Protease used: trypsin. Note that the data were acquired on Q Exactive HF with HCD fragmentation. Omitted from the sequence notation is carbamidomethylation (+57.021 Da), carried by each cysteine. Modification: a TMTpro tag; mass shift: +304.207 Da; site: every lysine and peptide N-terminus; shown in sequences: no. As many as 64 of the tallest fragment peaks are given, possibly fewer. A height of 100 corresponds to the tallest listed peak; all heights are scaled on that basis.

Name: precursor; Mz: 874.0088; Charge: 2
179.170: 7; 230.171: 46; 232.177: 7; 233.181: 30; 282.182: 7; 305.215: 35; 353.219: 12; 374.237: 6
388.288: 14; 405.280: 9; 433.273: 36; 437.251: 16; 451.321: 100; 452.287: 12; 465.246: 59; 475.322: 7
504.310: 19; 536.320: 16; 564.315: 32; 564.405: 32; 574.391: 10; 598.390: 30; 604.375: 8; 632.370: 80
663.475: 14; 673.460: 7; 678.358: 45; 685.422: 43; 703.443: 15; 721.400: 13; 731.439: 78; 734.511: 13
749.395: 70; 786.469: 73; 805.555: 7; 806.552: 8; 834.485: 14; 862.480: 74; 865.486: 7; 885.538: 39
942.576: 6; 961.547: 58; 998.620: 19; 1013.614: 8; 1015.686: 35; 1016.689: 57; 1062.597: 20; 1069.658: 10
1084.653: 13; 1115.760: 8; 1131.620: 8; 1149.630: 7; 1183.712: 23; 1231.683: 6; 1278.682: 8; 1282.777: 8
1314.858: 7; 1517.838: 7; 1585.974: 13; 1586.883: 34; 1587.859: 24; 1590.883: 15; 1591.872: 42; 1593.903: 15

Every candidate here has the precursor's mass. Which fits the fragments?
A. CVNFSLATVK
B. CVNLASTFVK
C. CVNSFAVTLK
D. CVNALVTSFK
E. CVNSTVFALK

D (CVNALVTSFK). Series b and y, matched ions: 7 for A, 9 for B, 8 for C, 17 for D and 8 for E.

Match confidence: very high
Fragment ions: 451.321 = y1; 598.390 = y2; 685.422 = y3; 786.469 = y4; 885.538 = y5; 998.620 = y6; 1069.658 = y7; 1183.712 = y8; 1282.777 = y9; 465.246 = b1; 564.315 = b2; 678.358 = b3; 749.395 = b4; 862.480 = b5; 961.547 = b6; 1062.597 = b7; 1149.630 = b8; 1131.620 = b8-H2O; 1278.682 = b9-H2O; 437.251 = a1; 536.320 = a2; 721.400 = a4; 834.485 = a5; 305.215 = intact tag